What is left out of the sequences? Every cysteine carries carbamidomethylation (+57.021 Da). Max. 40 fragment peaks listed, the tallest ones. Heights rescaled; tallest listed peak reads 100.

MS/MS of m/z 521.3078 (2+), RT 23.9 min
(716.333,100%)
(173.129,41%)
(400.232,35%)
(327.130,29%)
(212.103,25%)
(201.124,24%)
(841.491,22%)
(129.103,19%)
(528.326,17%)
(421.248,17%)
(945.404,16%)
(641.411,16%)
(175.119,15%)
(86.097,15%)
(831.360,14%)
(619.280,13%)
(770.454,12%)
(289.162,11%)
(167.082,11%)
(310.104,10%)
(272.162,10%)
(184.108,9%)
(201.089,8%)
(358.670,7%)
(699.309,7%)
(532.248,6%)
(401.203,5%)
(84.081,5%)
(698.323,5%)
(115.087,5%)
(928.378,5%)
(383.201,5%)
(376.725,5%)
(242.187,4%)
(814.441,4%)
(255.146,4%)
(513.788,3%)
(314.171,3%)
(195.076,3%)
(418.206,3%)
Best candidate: SLAELKPGAR, high, 99%
Calculated mass: 1040.5978 Da
Share of listed intensity explained: 46%
Bonds covered: 6 of 9
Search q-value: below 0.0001
Precursor neutral mass: 1040.601 Da
Residues whose order the peaks leave open: S1-L2, P7-A9
What each peak is:
  175.119 y1 +R
  400.232 y4 +PGA
  528.326 y5 +K
  641.411 y6 +L
  770.454 y7 +E
  841.491 y8 +A
  421.248 y8^2+
  201.124 b2 +SL
  272.162 b3 +A
  401.203 b4 +E
  383.201 y4-NH3
  376.725 y7-H2O^2+
  173.129 a2
  201.089 internal-AE
  242.187 internal-LK
  314.171 internal-LAE
  84.081 immonium K-NH3
  86.097 immonium L/I

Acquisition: Organism: Burkholderia sp. H5.7(2011). Cell pellets lysed in SDS buffer with freeze-thaw and bead beating; SDS-PAGE lanes cut into four sections, in-gel trypsin digestion; nanoLC C18 60 min gradient, Q Exactive HF data-dependent MS/MS; three technical replicates. Sample conditions: strain: SRS-46; genome: SAMN08567954; material: cells; treatment: untreated (no uranium); dose: 0 µM uranium; time: 1 day; medium: 4 M medium with 0.04% yeast extract. Digestion was done with trypsin.